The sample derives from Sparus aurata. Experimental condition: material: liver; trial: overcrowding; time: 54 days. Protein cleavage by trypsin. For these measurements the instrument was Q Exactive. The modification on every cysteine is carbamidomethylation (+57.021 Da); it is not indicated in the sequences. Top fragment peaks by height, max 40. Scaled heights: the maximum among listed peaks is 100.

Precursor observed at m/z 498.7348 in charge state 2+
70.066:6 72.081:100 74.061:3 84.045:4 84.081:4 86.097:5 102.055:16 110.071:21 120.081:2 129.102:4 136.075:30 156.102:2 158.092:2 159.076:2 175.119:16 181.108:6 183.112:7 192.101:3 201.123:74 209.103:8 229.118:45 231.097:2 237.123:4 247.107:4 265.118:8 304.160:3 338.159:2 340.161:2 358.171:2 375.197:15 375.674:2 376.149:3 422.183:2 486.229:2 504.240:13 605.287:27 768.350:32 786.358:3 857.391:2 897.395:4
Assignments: {"175.119": "y1", "304.160": "y2", "375.197": "y3", "504.240": "y4", "605.287": "y5", "768.350": "y6", "897.395": "y7", "229.118": "b2", "158.092": "y1-17", "358.171": "y3-17", "486.229": "y4-18", "375.674": "y6-18(2+)", "201.123": "a2", "231.097": "TE internal", "237.123": "YT-28 internal", "247.107": "YT-18 internal", "265.118": "YT internal", "72.081": "Imm-V", "74.061": "Imm-T", "84.045": "Imm-E-18", "102.055": "Imm-E", "136.075": "Imm-Y"}
Sequence: VEYTEAER
Reliability: 0.99
Molecular formula: C42H65N11O17
Mass error: -0.9 ppm
Share of listed intensity explained: 83%
Cleavages seen: 7 of 7
Protein's organism: Sparus aurata
Observed mass: 995.455 Da